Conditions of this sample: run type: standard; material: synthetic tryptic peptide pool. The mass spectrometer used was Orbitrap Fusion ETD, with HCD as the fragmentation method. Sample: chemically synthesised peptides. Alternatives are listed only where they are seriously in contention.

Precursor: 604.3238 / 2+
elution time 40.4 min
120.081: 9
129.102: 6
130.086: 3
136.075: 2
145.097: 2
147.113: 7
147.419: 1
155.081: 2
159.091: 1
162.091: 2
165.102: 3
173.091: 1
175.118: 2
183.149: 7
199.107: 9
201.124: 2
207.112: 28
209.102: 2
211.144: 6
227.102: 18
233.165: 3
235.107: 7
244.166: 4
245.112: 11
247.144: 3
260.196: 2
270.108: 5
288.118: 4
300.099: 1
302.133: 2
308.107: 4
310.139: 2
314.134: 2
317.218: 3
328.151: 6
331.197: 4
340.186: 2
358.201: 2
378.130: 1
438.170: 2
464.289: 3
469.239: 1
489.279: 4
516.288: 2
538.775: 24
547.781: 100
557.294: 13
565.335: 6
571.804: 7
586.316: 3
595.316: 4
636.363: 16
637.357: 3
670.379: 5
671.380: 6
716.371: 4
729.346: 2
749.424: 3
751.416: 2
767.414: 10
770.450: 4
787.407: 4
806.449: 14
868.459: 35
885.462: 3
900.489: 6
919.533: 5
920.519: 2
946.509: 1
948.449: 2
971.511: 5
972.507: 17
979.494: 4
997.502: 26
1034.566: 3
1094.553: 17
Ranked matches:
* IPETMATFGLK (99%)
Modifications: none; Elemental formula: C55H90N12O16S; Share of listed intensity explained: 57%; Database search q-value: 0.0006; Neutral mass: 1206.633 Da; Residues the ladder does not order: M5-A6
Interpreted peaks:
imm. F 120.081
y1-H2O 129.102
y1-NH3 130.086
y1 147.113
a2 183.149
internal PE-CO 199.107
b2 211.144
internal PE 227.102
y2 260.196
internal PET-H2O 310.139
y3 317.218
internal PET 328.151
b3 340.186
y4 464.289
y10-H2O 2+ 538.775
y10 2+ 547.781
y5 565.335
precursor-H2O 2+ 595.316
y7 767.414
y8 868.459
b9 948.449
y9-H2O 979.494
y9 997.502
y10 1094.553
Probably mixed in: ATDLGLFSVQR [z=2] - b2 173.091, y1 175.118, b3 288.118, y4 489.279, y6 749.424, y7 806.449, y8 919.533, y9 1034.566